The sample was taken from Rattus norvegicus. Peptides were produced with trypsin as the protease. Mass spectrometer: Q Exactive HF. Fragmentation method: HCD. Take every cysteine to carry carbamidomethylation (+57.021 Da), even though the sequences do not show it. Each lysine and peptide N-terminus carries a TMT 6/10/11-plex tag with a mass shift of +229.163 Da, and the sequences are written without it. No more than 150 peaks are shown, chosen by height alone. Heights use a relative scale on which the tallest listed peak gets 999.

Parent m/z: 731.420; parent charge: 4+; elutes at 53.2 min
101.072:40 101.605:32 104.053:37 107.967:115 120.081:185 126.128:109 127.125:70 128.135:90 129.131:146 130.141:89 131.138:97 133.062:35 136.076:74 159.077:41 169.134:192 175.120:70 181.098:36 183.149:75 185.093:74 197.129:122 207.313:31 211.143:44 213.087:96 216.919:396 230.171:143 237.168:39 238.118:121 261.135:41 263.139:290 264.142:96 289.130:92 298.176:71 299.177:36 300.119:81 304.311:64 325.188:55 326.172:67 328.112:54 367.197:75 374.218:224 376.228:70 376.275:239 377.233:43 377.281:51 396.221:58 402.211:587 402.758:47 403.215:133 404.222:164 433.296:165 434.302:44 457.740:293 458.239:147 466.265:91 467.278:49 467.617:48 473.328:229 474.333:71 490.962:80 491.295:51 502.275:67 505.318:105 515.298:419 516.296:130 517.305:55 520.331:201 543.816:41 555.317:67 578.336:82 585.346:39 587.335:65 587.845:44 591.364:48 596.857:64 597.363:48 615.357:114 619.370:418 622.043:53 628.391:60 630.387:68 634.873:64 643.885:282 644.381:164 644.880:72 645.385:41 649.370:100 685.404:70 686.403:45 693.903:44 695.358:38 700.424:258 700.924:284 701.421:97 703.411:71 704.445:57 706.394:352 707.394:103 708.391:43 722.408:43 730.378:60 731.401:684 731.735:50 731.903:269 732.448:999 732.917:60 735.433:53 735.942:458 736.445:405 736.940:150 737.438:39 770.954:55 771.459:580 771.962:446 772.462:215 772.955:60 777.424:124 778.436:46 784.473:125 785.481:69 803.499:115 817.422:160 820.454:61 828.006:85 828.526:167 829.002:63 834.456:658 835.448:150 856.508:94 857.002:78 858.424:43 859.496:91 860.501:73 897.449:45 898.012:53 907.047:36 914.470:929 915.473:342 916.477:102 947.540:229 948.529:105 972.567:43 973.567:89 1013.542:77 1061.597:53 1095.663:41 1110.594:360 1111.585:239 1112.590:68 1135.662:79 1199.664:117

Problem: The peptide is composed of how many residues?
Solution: It contains 23 residues.

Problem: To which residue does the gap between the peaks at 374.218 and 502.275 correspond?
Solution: The separation is 128.057, consistent with glutamine (Q) at residue mass 128.059.

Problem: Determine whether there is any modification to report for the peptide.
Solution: No.

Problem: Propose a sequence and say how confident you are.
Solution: KTDPWSLLAALGTPVPSDLQAQR
Estimated probability: 99%

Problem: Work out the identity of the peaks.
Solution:
mz,ion
175.120,y1 +R
374.218,y3 +AQ
502.275,y4 +Q
615.357,y5 +L
817.422,y7 +SD
914.470,y8 +P
457.740,y8^2
1013.542,y9 +V
1110.594,y10 +P
803.499,b3 +KTD
543.816,b5^2 +PW
587.335,b6^2 +S
643.885,b7^2 +L
700.424,b8^2 +L
735.942,b9^2 +A
771.459,b10^2 +A
828.006,b11^2 +L
856.508,b12^2 +G
907.047,b13^2 +T
897.449,y8-17
578.336,b6-18^2
634.873,b7-18^2
298.176,int. TPV
300.119,int. PSD
101.072,imm(Q)
230.171,whole tag
126.128,tag reporter
127.125,tag reporter
128.135,tag reporter
129.131,tag reporter
130.141,tag reporter
131.138,tag reporter
458.239,y8^2 13C
644.381,b7^2 13C
644.880,b7^2 13C2
645.385,b7^2 13C3
700.924,b8^2 13C
701.421,b8^2 13C2
736.445,b9^2 13C
736.940,b9^2 13C2
737.438,b9^2 13C3
771.962,b10^2 13C
772.462,b10^2 13C2
915.473,y8 13C
916.477,y8 13C2

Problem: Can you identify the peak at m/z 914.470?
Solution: Identity of m/z 914.470: y8 - the last 8 residues (PSDLQAQR), charge 1+.

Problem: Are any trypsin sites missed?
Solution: The peptide has 1, after K1.

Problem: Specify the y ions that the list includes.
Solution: y1, y3, y4, y5, y7, y8, y9 and y10.

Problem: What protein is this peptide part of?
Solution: SKI2 subunit of superkiller complex (Skic2, A0ABK0KVJ4), residues 84 to 106 (not unique: other genes encoding it, 1).